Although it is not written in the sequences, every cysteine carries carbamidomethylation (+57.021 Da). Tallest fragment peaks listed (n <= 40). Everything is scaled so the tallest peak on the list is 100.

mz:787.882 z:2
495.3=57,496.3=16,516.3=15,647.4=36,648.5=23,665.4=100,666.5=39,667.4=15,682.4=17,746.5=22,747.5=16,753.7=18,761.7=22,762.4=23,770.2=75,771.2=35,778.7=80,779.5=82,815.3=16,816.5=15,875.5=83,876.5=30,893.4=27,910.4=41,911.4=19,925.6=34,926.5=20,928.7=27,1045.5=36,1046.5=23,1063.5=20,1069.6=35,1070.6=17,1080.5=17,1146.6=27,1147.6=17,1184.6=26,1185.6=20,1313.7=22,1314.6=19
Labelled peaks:
495.3 → y4
665.4 → y6
925.6 → y8
1069.6 → y10
1184.6 → y11
1313.7 → y12
910.4 → b8
1080.5 → b10
647.4 → y6-18
893.4 → b8-17
1063.5 → b10-17
778.7 → precursor-18(2+)
496.3 → y4 isotope
666.5 → y6 isotope
911.4 → b8 isotope
926.5 → y8 isotope
1070.6 → y10 isotope
1185.6 → y11 isotope
First choice: FNEDGSFIGLYANK
Match confidence: probable
PTMs: none
Explained intensity: 49%
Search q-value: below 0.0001
Observed mass: 1573.749 Da
Order taken from the database: F1-N2, G5-S6, F7-I8, G9-L10, Y11-K14

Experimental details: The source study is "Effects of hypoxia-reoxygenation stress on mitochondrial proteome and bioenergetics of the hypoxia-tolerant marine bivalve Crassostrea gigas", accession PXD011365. The analysed material came from Magallana gigas. Sample details: material: gill mitochondria; extract: phosphoprotein-enriched mitochondrial proteins. Digestion was done with trypsin. Fragment m/z values are accurate only to about 0.5.